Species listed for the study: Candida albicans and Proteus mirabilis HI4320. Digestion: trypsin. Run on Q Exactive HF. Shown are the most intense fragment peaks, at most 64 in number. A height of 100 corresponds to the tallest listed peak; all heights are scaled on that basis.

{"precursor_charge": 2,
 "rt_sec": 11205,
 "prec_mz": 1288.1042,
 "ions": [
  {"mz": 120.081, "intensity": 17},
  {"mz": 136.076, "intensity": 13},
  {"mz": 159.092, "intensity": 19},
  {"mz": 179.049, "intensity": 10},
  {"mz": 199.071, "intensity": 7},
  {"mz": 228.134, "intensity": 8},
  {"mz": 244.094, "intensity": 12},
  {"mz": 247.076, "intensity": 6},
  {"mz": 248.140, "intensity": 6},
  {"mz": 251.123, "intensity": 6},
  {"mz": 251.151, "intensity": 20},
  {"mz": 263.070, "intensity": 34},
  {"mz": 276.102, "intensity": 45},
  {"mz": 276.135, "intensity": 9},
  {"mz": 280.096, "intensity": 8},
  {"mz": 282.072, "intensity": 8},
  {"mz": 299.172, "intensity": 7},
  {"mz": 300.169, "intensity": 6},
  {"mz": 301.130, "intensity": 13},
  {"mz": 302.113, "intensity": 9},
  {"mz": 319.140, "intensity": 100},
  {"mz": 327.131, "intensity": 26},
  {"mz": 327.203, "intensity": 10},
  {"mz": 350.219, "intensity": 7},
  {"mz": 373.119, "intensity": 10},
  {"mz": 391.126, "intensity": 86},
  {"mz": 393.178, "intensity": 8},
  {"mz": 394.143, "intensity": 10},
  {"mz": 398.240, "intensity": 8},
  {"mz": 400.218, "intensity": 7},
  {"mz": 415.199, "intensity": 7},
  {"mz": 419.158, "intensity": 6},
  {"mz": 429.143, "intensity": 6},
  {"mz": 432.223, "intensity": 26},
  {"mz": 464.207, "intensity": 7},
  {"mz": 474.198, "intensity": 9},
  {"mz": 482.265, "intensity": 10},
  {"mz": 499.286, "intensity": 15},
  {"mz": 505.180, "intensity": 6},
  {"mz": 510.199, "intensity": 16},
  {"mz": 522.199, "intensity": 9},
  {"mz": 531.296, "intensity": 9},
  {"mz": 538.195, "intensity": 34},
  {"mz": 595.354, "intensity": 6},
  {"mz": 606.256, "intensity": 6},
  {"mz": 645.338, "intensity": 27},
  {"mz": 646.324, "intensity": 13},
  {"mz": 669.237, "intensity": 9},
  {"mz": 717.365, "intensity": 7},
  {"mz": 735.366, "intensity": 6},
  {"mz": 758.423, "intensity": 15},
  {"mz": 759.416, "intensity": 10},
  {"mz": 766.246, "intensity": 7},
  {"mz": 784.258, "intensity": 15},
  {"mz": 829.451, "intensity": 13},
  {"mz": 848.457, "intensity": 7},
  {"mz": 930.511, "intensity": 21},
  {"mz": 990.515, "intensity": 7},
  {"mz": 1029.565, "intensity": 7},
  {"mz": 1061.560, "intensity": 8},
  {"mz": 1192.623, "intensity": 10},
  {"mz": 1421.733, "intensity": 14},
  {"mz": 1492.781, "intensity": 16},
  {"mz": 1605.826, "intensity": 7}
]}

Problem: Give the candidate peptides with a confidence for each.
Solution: M(ox)DQFMDWLATQYVTALNVIHY (firm)

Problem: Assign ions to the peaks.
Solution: Imm-F at 120.081; Imm-Y at 136.076; Imm-W at 159.092; b2-CH4SO at 199.071; internal LN at 228.134; internal DQ at 244.094; internal MD at 247.076; internal QF-CO at 248.140; internal IH at 251.151; b2 at 263.070; internal QF at 276.135; internal ALN at 299.172; internal WL at 300.169; y2-H2O at 301.130; internal DW at 302.113; y2 at 319.140; b3-CH4SO at 327.131; internal LNV at 327.203; internal VIH at 350.219; b3-H2O at 373.119; b3 at 391.126; internal TQY at 393.178; internal FMD at 394.143; internal ALNV at 398.240; internal TALN at 400.218; internal DWL at 415.199; y3 at 432.223; b4-CH4SO at 474.198; a4 at 510.199; internal DQFM at 522.199; y4 at 531.296; b4 at 538.195; y5 at 645.338; b5 at 669.237; y6 at 758.423; b6-H2O at 766.246; b6 at 784.258; y7 at 829.451; y8 at 930.511; y9 at 1029.565; y10 at 1192.623; y12 at 1421.733; y13 at 1492.781